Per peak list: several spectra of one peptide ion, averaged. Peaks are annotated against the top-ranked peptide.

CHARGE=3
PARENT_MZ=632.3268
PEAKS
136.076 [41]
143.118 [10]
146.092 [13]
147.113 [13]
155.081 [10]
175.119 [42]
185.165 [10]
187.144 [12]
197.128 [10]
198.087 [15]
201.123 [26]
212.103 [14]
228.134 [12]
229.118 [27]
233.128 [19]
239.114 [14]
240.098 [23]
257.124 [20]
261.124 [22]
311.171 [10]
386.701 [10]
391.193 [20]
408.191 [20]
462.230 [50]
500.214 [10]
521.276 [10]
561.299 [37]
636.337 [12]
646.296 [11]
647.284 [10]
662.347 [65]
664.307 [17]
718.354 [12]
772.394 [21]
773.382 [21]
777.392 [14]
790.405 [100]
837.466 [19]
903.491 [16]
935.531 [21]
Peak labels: [(175.12, "y1"), (391.19, "y3"), (462.23, "y4"), (561.30, "y5"), (662.35, "y6"), (790.41, "y7"), (903.49, "y8"), (257.12, "b2"), (664.31, "b5"), (777.39, "b6"), (772.39, "y7-H2O"), (773.38, "y7-NH3"), (386.70, "y7-H2O 2+"), (239.11, "b2-H2O"), (240.10, "b2-NH3"), (500.21, "b4-NH3"), (646.30, "b5-H2O"), (647.28, "b5-NH3"), (201.12, "internal-TV"), (228.13, "internal-LN"), (233.13, "internal-PY-CO"), (261.12, "internal-PY"), (408.19, "internal-PYF"), (521.28, "internal-PYFL"), (136.08, "immonium Y")]
Best candidate: QQPYFLNTLQTVASER
Reliability: 99%
Molecular formula: C84H131N23O27; Intensity explained: 76%; Backbone bonds with an ion: 10 of 15; Source protein: Uracil-DNA glycosylase (ung, P12295); Residues: 16-31; Residues the ladder does not order: P3-F5, N7-T8, S14-E15

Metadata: The sample comes from Escherichia coli. Peptide fragmentation: HCD.